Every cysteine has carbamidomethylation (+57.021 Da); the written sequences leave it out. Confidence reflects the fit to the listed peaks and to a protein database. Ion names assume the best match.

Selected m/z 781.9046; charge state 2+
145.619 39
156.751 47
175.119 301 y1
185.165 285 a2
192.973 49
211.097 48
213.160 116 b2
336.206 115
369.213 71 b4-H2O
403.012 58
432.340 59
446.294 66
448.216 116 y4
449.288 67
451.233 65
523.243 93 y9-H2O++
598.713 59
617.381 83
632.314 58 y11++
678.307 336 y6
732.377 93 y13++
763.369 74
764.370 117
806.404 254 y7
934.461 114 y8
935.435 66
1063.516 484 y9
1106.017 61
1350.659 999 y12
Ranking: {"VISSIEQKTEGSER": 0.99}
PTMs: none; Elemental formula: C64H111N19O26; Error: -0.1 ppm; Intensity explained: 76%; Bond coverage: 9 of 13; Neutral mass: 1561.795 Da; Residues whose order the peaks leave open: S4-I5, T9-E10, G11-E13

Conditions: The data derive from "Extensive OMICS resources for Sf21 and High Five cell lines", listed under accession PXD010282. The study's record names Spodoptera frugiperda and Trichoplusia ni. Conditions of this sample: strain: High Five; material: cells; extract: tryptic peptides, high pH reversed-phase prefractionated; method: MaxQuant Andromeda peak list, HCD FTMS. Protease used: trypsin. Peaks come from MaxQuant's processed lists, in which most multiply charged fragments are given as 1+.